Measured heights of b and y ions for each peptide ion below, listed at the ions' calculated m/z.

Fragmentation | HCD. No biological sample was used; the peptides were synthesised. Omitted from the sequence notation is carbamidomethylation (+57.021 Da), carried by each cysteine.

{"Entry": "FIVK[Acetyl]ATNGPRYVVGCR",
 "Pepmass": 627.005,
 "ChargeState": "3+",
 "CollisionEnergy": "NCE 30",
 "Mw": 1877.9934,
 "ions": [[809.928, 9999, "y14(2+)"], [760.394, 6201, "y13(2+)"], [675.341, 4899, "y12(2+)"], [261.160, 1600, "b2"], [639.822, 1300, "y11(2+)"], [866.470, 500, "y15(2+)"], [175.119, 300, "y1"], [532.277, 300, "y9(2+)"], [360.228, 200, "b3"], [589.298, 200, "y10(2+)"]]}

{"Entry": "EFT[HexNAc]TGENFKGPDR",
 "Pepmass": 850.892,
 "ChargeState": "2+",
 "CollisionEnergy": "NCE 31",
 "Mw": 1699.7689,
 "ions": [[444.220, 9999, "y4"], [1019.490, 7099, "y9"], [1120.538, 5898, "y10"], [175.119, 4599, "y1"], [560.773, 3999, "y10(2+)"], [833.426, 3999, "y7"], [277.118, 3798, "b2"], [572.315, 3401, "y5"], [387.199, 1600, "y3"], [962.469, 1300, "y8"], [719.383, 1100, "y6"]]}

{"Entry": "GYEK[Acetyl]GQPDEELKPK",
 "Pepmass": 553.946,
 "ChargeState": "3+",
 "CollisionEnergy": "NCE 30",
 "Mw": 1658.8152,
 "ions": [[478.258, 9999, "y8(2+)"], [955.509, 9301, "y8"], [372.261, 5400, "y3"], [221.092, 3401, "b2"], [655.851, 3200, "y11(2+)"], [720.372, 2800, "y12(2+)"], [743.430, 1999, "y6"], [485.345, 1700, "y4"], [858.457, 1700, "y7"], [570.798, 1500, "y10(2+)"], [520.240, 1400, "b4"], [147.113, 1300, "y1"], [614.387, 1300, "y5"], [1140.589, 1300, "y10"], [705.320, 1000, "b6"], [350.135, 700, "b3"], [577.262, 700, "b5"], [542.288, 400, "y9(2+)"], [244.166, 300, "y2"], [429.732, 100, "y7(2+)"]]}

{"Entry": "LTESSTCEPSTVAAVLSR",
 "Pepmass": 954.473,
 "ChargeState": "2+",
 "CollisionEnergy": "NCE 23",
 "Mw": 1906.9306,
 "ions": [[1000.579, 9999, "y10"], [375.235, 3401, "y3"], [908.367, 3100, "b8"], [1129.621, 2500, "y11"], [1289.652, 2300, "y12"], [616.378, 2099, "y6"], [847.407, 1700, "y16(2+)"], [1390.699, 1500, "y13"], [262.151, 1300, "y2"], [474.303, 1300, "y4"], [545.341, 1000, "y5"], [782.885, 900, "y15(2+)"], [431.214, 700, "b4"], [779.324, 700, "b7"], [1477.732, 700, "y14"], [715.446, 600, "y7"], [1533.710, 600, "b15"], [518.246, 500, "b5"], [816.494, 500, "y8"], [1292.568, 500, "b12"], [1564.764, 500, "y15"], [175.119, 400, "y1"], [619.293, 400, "b6"], [215.139, 300, "b2"], [897.931, 300, "y17(2+)"], [903.526, 300, "y9"], [1363.605, 300, "b13"], [1434.642, 300, "b14"], [344.182, 200, "b3"], [739.369, 200, "y14(2+)"], [1092.451, 100, "b10"], [1193.499, 100, "b11"]]}

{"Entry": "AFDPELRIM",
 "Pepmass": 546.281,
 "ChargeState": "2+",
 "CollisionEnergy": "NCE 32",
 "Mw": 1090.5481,
 "ions": [[758.423, 9999, "y6"], [379.715, 3300, "y6(2+)"], [873.450, 2600, "y7"], [532.328, 2199, "y4"], [219.113, 1999, "b2"], [661.370, 1600, "y5"], [334.140, 1000, "b3"], [419.243, 500, "y3"], [150.058, 300, "y1"], [263.142, 200, "y2"], [437.229, 200, "y7(2+)"], [1020.518, 100, "y8"]]}

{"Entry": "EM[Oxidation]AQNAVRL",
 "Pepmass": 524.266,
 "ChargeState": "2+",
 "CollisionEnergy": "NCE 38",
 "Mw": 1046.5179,
 "ions": [[771.447, 9999, "y7"], [572.352, 7699, "y5"], [700.410, 4599, "y6"], [458.309, 3401, "y4"], [288.203, 3000, "y2"], [387.271, 1800, "y3"], [277.085, 1300, "b2"], [132.102, 700, "y1"], [348.122, 300, "b3"]]}

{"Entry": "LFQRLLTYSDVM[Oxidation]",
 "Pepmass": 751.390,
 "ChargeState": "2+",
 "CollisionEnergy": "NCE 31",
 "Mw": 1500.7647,
 "ions": [[166.053, 9999, "y1"], [1237.658, 8998, "b10"], [265.122, 4599, "y2"], [771.488, 3899, "b6"], [467.181, 2199, "y4"], [872.535, 2199, "b7"], [1336.726, 2199, "b11"], [1035.599, 2099, "b8"], [658.404, 1100, "b5"], [1122.631, 1000, "b9"], [545.319, 900, "b4"], [380.149, 800, "y3"], [619.332, 600, "b10(2+)"], [630.244, 600, "y5"], [261.160, 500, "b2"], [731.292, 400, "y6"], [1241.620, 300, "y10"], [436.771, 200, "b7(2+)"], [518.303, 200, "b8(2+)"], [1113.561, 200, "y9"]]}